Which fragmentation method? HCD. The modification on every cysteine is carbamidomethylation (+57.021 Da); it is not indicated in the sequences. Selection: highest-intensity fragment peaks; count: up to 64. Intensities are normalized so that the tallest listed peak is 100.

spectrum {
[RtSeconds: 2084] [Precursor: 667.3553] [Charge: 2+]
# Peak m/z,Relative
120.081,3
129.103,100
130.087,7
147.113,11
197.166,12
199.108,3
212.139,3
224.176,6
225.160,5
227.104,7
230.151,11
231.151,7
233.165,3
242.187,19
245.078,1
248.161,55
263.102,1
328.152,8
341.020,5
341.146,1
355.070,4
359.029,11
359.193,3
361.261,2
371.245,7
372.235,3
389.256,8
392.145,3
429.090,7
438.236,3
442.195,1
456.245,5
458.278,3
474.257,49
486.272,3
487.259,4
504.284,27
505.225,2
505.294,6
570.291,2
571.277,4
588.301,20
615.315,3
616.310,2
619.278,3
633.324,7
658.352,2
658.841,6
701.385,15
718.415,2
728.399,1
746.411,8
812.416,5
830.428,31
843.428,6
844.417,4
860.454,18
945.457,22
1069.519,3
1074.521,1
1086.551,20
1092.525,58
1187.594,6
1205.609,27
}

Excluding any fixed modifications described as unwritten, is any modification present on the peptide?
The answer is no.

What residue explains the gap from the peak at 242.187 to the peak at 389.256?
With a residue mass of 147.068, phenylalanine (F) matches the gap of 147.069.

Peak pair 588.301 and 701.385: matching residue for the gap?
Gap: 113.084 | Match: leucine or isoleucine (L/I) | Residue mass: 113.084

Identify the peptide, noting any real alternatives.
#1 KLFDEINPETK	very high, 99%

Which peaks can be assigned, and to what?
ion	m/z
y1-H2O+	129.103
y9+	1092.525
y2+	248.161
y4+	474.257
y7+	830.428
b4+	504.284
y10+	1205.609
y8+	945.457
b9+	1086.551
y5+	588.301
b2+	242.187
b7+	860.454
y6+	701.385
y2-H2O+	230.151
y1+	147.113
b3+	389.256
b6+	746.411
internal PET	328.152
internal PE	227.104
b3-H2O+	371.245
b5+	633.324
y1-NH3+	130.087
b10+	1187.594
b7-NH3+	843.428
prec-NH3++	658.841
b2-H2O+	224.176
b2-NH3+	225.160
y4-H2O+	456.245
y7-H2O+	812.416
y5-NH3+	571.277
b4-NH3+	487.259
b4-H2O+	486.272
internal PE-CO	199.108
b5-H2O+	615.315
immonium F	120.081
b9-NH3+	1069.519
y3-H2O+	359.193
internal FDE	392.145
prec-H2O++	658.352
y5-H2O+	570.291
a6+	718.415
a3+	361.261
b6-H2O+	728.399
internal NPET	442.195
internal NPE	341.146
y9-H2O+	1074.521
internal FD	263.102
internal DE	245.078

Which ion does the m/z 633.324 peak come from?
The identity of the m/z 633.324 peak is b5+: the first 5 residues (KLFDE), charge 1+.

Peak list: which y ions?
y1, y2, y4, y5, y6, y7, y8, y9 and y10.

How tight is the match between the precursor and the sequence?
The deviation from the calculated m/z of 667.3535 is +2.6 ppm.